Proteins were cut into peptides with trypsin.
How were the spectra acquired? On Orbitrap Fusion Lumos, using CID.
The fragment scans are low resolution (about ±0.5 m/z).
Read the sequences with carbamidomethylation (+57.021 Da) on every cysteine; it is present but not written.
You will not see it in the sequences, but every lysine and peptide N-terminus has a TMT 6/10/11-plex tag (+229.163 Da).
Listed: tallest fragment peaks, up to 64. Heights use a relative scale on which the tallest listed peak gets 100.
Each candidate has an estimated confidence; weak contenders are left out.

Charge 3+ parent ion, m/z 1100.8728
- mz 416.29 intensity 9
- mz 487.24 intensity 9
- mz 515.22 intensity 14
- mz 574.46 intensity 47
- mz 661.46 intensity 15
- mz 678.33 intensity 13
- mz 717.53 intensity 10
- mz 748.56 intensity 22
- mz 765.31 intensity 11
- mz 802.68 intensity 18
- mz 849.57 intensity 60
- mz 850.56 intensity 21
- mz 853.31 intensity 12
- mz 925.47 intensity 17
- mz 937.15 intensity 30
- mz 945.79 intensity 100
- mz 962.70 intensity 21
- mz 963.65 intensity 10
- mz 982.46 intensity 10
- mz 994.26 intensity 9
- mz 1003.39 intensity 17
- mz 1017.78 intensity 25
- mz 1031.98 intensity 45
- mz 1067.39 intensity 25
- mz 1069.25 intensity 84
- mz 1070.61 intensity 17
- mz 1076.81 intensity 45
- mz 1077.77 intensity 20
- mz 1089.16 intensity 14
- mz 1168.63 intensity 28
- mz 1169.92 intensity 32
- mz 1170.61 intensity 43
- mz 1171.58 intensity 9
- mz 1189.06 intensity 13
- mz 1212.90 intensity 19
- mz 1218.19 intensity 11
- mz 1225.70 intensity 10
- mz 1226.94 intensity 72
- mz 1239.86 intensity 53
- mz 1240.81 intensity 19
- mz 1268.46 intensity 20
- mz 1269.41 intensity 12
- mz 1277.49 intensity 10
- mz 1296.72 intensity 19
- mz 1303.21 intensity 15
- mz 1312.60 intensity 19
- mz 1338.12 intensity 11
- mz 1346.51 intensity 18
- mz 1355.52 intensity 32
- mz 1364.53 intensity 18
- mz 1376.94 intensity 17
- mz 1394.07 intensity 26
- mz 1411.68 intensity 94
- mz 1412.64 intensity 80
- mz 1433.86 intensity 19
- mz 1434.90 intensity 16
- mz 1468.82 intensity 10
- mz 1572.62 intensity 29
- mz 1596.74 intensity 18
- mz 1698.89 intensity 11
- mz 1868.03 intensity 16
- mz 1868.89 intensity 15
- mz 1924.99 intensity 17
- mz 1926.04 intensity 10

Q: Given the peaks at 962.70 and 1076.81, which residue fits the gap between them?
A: The observed gap, 114.11, agrees with the residue mass of asparagine (N), 114.04.

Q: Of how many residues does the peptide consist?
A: It has 27 residues.

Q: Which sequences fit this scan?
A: GEVYSCGWGADGQTGLGHYNITSSPTK
Probability: 0.99

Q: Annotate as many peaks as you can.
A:
* 416.29 = b2+
* 574.46 = y3+
* 661.46 = y4+
* 678.33 = b4+
* 717.53 = y11++
* 748.56 = y5+
* 802.68 = y13++
* 849.57 = y6+
* 850.56 = y6+ iso1
* 853.31 = y14++
* 925.47 = b6+
* 945.79 = y16++
* 962.70 = y7+
* 963.65 = y7+ iso1
* 982.46 = b7+
* 994.26 = y17-H2O++
* 1003.39 = y17++
* 1067.39 = y19++
* 1076.81 = y8+
* 1077.77 = y8+ iso1
* 1168.63 = b8+
* 1169.92 = b20++
* 1189.06 = y21++
* 1225.70 = b9+
* 1226.94 = b21++
* 1239.86 = y9+
* 1240.81 = y9+ iso1
* 1277.49 = b22++
* 1296.72 = b10+
* 1303.21 = y23-H2O++
* 1364.53 = b24++
* 1376.94 = y10+
* 1394.07 = y24++
* 1411.68 = b11+
* 1412.64 = b11+ iso1
* 1433.86 = y11+
* 1434.90 = y11+ iso1
* 1468.82 = b12+
* 1596.74 = b13+
* 1868.03 = b16+
* 1868.89 = b16+ iso1
* 1924.99 = b17+
* 1926.04 = b17+ iso1